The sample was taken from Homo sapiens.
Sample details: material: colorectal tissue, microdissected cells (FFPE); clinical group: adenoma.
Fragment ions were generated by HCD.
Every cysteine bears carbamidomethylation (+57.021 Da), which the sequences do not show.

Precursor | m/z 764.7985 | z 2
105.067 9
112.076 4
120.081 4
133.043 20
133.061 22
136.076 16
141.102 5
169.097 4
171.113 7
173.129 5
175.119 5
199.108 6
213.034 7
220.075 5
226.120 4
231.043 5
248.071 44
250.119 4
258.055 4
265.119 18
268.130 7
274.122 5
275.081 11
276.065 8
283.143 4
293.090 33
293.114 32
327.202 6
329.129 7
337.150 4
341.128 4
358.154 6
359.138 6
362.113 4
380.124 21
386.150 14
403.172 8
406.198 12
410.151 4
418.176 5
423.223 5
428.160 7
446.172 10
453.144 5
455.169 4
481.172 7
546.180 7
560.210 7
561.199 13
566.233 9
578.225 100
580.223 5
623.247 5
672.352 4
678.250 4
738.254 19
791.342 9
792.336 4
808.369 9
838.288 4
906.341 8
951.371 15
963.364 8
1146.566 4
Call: YELCGPACPTSCN - high
Molecular formula: C61H93N17O23S3; Theoretical neutral mass: 1527.5792 Da; Precursor error: +2.1 ppm; Share of listed intensity explained: 77%; Bonds covered: 10 of 12; Protein: IgGFc-binding protein (FCGBP, Q9Y6R7); Organism: Homo sapiens; Order not fixed by the main ion series: Y1-E2, P6-A7
Fragment matches: 133.06 y1 | 293.09 y2 | 380.12 y3 | 481.17 y4 | 578.23 y5 | 738.25 y6 | 906.34 y8 | 963.36 y9 | 293.11 b2 | 406.20 b3 | 566.23 b4 | 623.25 b5 | 791.34 b7 | 951.37 b8 | 275.08 y2-18 | 276.07 y2-17 | 362.11 y3-18 | 560.21 y5-18 | 561.20 y5-17 | 265.12 a2 | 141.10 int. PA-28 | 169.10 int. PA | 171.11 int. PT-28 | 199.11 int. PT | 220.08 int. SC-28 | 226.12 int. GPA | 248.07 int. SC | 274.12 int. LC | 329.13 int. PAC | 341.13 int. CPT-18 | 359.14 int. CPT | 386.15 int. CGPA | 446.17 int. CPTS | 133.04 immonium C(cam) | 136.08 immonium Y